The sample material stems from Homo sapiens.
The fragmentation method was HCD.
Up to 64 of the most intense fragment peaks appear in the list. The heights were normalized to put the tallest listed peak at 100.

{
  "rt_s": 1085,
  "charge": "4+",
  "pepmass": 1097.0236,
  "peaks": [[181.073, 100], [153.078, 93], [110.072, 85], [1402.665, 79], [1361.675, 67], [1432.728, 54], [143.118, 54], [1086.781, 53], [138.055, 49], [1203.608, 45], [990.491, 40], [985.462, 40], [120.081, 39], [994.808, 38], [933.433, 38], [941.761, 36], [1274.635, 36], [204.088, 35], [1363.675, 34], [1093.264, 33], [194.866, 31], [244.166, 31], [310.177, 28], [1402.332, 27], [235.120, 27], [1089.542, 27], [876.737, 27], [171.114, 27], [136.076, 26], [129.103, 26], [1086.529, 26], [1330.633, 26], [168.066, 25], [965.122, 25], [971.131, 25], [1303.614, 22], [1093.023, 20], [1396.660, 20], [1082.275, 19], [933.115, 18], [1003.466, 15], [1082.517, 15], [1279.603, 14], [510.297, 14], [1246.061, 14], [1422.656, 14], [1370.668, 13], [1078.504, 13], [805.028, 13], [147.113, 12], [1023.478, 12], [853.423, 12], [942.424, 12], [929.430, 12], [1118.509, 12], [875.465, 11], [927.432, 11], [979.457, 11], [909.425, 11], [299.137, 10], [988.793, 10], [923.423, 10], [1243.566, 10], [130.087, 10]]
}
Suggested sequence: [Carbamyl]-HPNSPLDEENLTQENQDRGTHVDLGLASANVDFAFSLYK, probability 90%
Chemical formula: C189H286N54O67
Calculated monoisotopic mass: 4384.0632 Da
Intensity explained: 46%
Measured neutral mass: 4384.065 Da
Order not fixed by the main ion series: P2-L26, F33-A34, S36-L37
Assignments: imm H (110.07) | imm F (120.08) | y_1-H2O+ (129.10) | y_1-NH3+ (130.09) | imm Y (136.08) | y_1+ (147.11) | a_1+ (153.08) | b_1+ (181.07) | PNS internal (299.14) | y_2+ (310.18) | y_4+ (510.30) | y_7+ (875.47) | y_8+ (990.49) | y_9+ (1089.54) | y_10+ (1203.61) | b_34+++ (1243.57) | y_11+ (1274.64) | y_12+ (1361.68) | y_38+++ (1402.33) | y_38+++ isotope (1402.67) | y_13+ (1432.73)